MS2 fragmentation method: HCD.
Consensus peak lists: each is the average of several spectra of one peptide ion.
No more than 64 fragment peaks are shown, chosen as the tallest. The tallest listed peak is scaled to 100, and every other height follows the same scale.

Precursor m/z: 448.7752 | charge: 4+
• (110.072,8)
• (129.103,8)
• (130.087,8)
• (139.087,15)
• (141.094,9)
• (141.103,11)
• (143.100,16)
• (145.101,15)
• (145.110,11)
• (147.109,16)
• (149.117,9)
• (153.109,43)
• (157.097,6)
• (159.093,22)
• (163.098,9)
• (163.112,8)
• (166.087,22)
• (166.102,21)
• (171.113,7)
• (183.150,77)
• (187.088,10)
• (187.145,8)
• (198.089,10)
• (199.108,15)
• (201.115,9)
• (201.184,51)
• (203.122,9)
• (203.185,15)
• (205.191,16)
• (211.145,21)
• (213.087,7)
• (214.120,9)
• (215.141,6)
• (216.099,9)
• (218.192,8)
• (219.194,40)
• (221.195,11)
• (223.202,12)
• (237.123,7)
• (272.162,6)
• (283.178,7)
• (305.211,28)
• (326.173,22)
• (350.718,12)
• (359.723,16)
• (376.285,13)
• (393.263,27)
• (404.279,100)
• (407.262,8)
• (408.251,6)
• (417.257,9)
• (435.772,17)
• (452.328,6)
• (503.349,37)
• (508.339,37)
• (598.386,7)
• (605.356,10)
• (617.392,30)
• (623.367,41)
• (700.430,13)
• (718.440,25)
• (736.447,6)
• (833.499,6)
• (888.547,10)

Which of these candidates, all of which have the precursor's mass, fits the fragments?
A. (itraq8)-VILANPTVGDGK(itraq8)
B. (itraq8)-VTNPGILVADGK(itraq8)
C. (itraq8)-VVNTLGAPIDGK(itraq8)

C

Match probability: 99%
Fragment matches: 272.16 int(TLG), 305.21 intact tag, 326.17 int(PID), 359.72 y4-H2O++, 376.29 a1, 404.28 b1, 408.25 y5-H2O++, 417.26 y5++, 503.35 b2, 508.34 y2, 605.36 y3-H2O, 617.39 b3, 623.37 y3, 700.43 b4-H2O, 718.44 b4, 736.45 y4, 833.50 y5, 888.55 b6